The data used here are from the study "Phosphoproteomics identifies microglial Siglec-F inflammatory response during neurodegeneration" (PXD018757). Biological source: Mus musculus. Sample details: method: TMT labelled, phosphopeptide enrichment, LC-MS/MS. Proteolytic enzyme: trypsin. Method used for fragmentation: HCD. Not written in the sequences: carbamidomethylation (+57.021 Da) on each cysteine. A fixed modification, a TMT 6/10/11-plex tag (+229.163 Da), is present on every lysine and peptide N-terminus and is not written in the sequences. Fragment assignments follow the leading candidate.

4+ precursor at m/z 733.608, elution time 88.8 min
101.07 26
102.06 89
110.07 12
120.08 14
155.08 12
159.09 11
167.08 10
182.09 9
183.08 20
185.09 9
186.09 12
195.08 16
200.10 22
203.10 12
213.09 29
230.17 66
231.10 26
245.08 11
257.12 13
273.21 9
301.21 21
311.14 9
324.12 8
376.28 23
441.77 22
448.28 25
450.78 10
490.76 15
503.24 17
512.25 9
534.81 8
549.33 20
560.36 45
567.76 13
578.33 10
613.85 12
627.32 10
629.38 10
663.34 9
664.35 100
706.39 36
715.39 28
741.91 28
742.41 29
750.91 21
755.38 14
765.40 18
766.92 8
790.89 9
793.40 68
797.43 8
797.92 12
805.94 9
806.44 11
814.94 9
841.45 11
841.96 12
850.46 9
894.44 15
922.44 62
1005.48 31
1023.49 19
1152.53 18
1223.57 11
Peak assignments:
y1 376.28
y3 560.36
y6 2+ 490.76
y8 2+ 627.32
y11 2+ 755.38
y12 2+ 790.89
b1 301.21
b2 448.28
b3 549.33
b4 664.35
b5 793.40
b6 922.44
b7 1023.49
b8 1152.53
b9 1223.57
y4-H3PO4 629.38
y6-H3PO4 2+ 441.77
y7-H3PO4 2+ 534.81
y8-H3PO4 2+ 578.33
y9-H3PO4 2+ 613.85
y11-H3PO4 2+ 706.39
y12-H3PO4 2+ 741.91
y13-H3PO4 2+ 805.94
y14-H3PO4 2+ 841.45
a1 273.21
a5 765.40
a6 894.44
int. PS-H2O 167.08
int. PS 185.09
int. GQ 186.09
int. AQ 200.10
int. ET-CO 203.10
int. ET-H2O 213.09
int. ET 231.10
int. DE 245.08
int. QAG 257.12
immonium Q 101.07
immonium E 102.06
immonium F 120.08
immonium W 159.09
cleaved tag 230.17
y12-H3PO4 2+ M+1 742.41
y13-H3PO4 2+ M+1 806.44
y14-H3PO4 2+ M+1 841.96
Proposed peptides: {"AFTDEETEAQAGQASWPRS[Phospho]PSK": "secure, 98%"}
Modified residues: phosphorylation on S19; Theoretical neutral mass: 2930.3853 Da; Cleavages seen: 15 of 21; From protein: Dystrophia myotonica WD repeat-containing protein (Dmwd, Q08274); Precursor neutral mass: 2930.403 Da